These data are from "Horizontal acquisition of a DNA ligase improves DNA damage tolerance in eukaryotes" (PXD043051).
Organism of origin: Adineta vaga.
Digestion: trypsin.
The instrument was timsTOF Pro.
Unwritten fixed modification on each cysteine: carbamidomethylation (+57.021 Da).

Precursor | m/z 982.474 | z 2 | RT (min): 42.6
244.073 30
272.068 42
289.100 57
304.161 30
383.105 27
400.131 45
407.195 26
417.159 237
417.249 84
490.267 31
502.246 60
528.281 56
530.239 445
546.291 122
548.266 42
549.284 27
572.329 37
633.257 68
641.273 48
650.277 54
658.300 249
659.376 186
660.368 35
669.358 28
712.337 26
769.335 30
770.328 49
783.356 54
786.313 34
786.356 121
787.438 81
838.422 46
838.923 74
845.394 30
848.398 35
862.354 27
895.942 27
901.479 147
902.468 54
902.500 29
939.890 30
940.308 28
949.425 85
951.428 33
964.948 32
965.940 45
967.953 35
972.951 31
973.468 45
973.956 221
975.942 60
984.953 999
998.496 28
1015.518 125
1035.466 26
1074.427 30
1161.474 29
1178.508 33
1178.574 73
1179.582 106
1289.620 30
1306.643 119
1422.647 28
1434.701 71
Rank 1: CQQLQQYNNQLELER
Estimated probability: 65%
Not ruled out: CQQLQQYNNQIELER (prob. 30%)
Neutral mass: 1962.933 Da
Fragment assignments, taking the likeliest candidate:
ion	m/z
b4	530.239
b5	658.300
b3	417.159
parent-NH3^2	973.956
y5	659.376
y7	901.479
y8	1015.518
y4	546.291
b6	786.356
y10	1306.643
b7	949.425
y3	417.249
y6	787.438
y13^2 iso1	838.923
y9	1178.574
y11	1434.701
a4	502.246
b2	289.100
y4-H2O	528.281
y14^2	902.468
b5-NH3	641.273
y13^2	838.422
parent-H2O^2	973.468
b3-NH3	400.131
b2-NH3	272.068
b6-NH3	769.335
y2	304.161
y10-NH3	1289.620
y8-NH3	998.496